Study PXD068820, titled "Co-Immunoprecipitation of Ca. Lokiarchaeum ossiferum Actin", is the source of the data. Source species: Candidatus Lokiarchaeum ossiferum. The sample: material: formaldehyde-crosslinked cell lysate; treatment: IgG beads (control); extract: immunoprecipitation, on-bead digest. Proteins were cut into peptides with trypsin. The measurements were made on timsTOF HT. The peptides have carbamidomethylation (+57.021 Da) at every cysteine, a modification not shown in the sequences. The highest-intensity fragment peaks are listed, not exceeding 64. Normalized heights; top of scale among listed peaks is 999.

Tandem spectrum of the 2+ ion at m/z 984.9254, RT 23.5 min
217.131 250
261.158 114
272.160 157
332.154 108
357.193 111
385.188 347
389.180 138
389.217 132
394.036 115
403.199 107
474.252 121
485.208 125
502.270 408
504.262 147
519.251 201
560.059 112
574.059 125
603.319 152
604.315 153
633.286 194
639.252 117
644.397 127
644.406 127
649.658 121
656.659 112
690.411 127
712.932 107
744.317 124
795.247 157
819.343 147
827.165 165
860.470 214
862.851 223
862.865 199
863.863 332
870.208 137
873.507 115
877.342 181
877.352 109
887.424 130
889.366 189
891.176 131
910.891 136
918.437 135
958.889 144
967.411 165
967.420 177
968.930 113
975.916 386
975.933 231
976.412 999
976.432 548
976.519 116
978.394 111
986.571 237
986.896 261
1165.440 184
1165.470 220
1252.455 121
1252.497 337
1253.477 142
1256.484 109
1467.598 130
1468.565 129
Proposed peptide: MISAVTNSNSSEDDEQNK [secure, 99%]
Mods: none
Matched intensity: 37%
From protein: MPN domain-containing protein (NEF87_000841, A0ABY6HMB3)
Residues: 136-153
Protein's organism: Candidatus Lokiarchaeum
Measured neutral mass: 1967.836 Da
Assigned peaks:
y2: 261.158
int(ISA): 272.160
b4-H2O: 385.188
y3: 389.217
b4: 403.199
b5: 502.270
b6: 603.319
y5: 633.286
y15++: 819.343
y16++: 862.865
y7: 877.352
y17-NH3++: 910.891
b9: 918.437
precursor-H2O++: 975.916
precursor-NH3++: 976.412
y10: 1165.470
y11: 1252.497
y13: 1467.598